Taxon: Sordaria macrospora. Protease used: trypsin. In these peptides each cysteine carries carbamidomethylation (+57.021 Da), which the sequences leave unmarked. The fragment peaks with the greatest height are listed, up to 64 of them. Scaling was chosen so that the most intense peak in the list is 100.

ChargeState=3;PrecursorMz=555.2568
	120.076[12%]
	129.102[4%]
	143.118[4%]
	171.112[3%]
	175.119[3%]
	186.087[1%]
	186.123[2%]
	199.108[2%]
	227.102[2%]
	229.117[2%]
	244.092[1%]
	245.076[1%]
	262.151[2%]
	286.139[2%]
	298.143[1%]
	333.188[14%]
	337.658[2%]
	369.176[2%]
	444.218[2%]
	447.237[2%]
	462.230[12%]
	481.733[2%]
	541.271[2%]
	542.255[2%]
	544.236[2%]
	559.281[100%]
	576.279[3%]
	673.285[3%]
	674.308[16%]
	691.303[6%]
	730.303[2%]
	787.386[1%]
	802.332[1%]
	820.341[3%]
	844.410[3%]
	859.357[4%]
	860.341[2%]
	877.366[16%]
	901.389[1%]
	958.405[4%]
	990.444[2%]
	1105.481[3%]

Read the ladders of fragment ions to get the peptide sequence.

In neutral form, the 3+ precursor at m/z 555.2568 has a mass of 1662.749 Da.

Start at 19.018 (water plus a proton) and follow the y series from the C-terminus:
y1 175.119: +156.101 = R
y2 262.151: +87.032 = S
y4 462.230: +200.079 = a gap consistent with A + E
y5 559.281: +97.051 = P
y6 674.308: +115.027 = D
y7 787.386: +113.078 = L/I
y8 844.410: +57.024 = G
Delta mass, final y ion to intact peptide (MH+): 819.35 = residues left unassigned

b series, reading in from the N-terminus, initial value a proton (1.007):
b ion 333.188: +332.181 = residues left unassigned
b ion 447.237: +114.049 = N
b ion 576.279: +129.042 = E
b ion 691.303: +115.024 = D
b ion 820.341: +129.038 = E
b ion 877.366: +57.025 = G
b ion 990.444: +113.078 = L/I
b ion 1105.481: +115.037 = D

From these steps alone: <332.181>NEDEGLDP<200.079>SR. Leu and Ile weigh the same, so both are written L.

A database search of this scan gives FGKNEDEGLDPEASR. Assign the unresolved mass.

Gap 332.181 -> FGK (332.185)
Gap 200.079 -> EA (200.080)
Peptide mass: 1662.749 Da (calculated).

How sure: 99%
Ions assigned:
mz,ion
143.118,int GL-CO
171.112,int GL
175.119,y1
186.123,int GK
199.108,int PE-CO
227.102,int PE
229.117,int LD
244.092,int NE
245.076,int ED
262.151,y2
286.139,int GLD
333.188,b3
337.658,y6++
444.218,y4-H2O
447.237,b4
462.230,y4
541.271,y5-H2O
542.255,y5-NH3
544.236,b10-H2O++
559.281,y5
576.279,b5
673.285,b6-H2O
674.308,y6
691.303,b6
787.386,y7
802.332,b7-H2O
820.341,b7
844.410,y8
859.357,b8-H2O
860.341,b8-NH3
877.366,b8
990.444,b9
1105.481,b10